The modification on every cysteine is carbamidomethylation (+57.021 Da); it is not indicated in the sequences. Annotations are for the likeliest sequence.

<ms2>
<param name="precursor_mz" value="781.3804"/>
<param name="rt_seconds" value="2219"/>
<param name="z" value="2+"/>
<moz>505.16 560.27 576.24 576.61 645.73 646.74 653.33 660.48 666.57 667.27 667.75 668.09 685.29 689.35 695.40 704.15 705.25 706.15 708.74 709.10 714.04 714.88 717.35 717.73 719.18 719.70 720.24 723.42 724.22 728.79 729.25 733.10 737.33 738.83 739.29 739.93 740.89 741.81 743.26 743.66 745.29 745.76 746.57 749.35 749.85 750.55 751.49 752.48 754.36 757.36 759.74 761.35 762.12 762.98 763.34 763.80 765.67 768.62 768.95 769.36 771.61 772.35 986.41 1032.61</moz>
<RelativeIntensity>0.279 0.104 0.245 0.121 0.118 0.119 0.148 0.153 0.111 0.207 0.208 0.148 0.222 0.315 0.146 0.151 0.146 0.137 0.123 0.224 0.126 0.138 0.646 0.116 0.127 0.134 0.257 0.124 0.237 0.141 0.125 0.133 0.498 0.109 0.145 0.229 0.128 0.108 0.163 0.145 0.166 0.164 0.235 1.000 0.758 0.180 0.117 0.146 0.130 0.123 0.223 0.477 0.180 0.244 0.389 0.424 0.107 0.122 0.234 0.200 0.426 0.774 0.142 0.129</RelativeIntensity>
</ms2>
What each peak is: y5+ = 505.16, y6+ = 576.24, y7+ = 689.35, y10+ = 1032.61, b9+ = 986.41, precursor-H2O++ = 772.35
Possible identities:
* SNAQEEDVIAGSSVR: 0.90
PTMs: none | Calculated monoisotopic mass: 1560.7380 Da | Intensity explained: 13% | Precursor neutral mass: 1560.746 Da

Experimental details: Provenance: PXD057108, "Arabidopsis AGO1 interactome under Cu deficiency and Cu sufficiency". The specimen is from Arabidopsis thaliana. Experimental condition: strain: Col-0; material: seedlings; time: 12 days growth; extract: Strep-Tactin affinity purification of TST-AGO1 complexes. Digestion enzyme: trypsin. Instrument: Orbitrap Fusion (fragmentation by CID). Fragment tolerance: 0.5 m/z.